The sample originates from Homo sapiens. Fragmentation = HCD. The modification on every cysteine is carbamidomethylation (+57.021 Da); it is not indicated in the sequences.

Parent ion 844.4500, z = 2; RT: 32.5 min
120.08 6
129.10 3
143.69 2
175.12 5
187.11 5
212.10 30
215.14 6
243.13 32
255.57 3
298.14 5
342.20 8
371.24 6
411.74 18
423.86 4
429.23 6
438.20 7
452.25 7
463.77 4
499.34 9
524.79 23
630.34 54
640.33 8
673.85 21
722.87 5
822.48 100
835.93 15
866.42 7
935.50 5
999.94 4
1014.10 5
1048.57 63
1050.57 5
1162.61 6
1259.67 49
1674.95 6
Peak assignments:
y1: 175.12
y3: 371.24
y4: 499.34
y7: 822.48
y7^2: 411.74
y9: 1048.57
y9^2: 524.79
y10: 1162.61
y11: 1259.67
y11^2: 630.34
y12^2: 673.85
b2: 243.13
b3: 342.20
b4: 429.23
b6: 640.33
b8: 866.42
a2: 215.14
prec-NH3^2: 835.93
internal-VS: 187.11
internal-PN: 212.10
internal-PNPE: 438.20
internal-PPEK: 452.25
Suggested sequence: LEVSPNPEPPEKPVR [99%]
Modifications: none
Monoisotopic mass: 1686.8941 Da
Explained intensity: 89%
Cleavages seen: 9 of 14
Source protein: Bridging integrator 2 (BIN2, Q9UBW5)
Position in protein: 463-477
Species: Homo sapiens
Observed mass: 1686.885 Da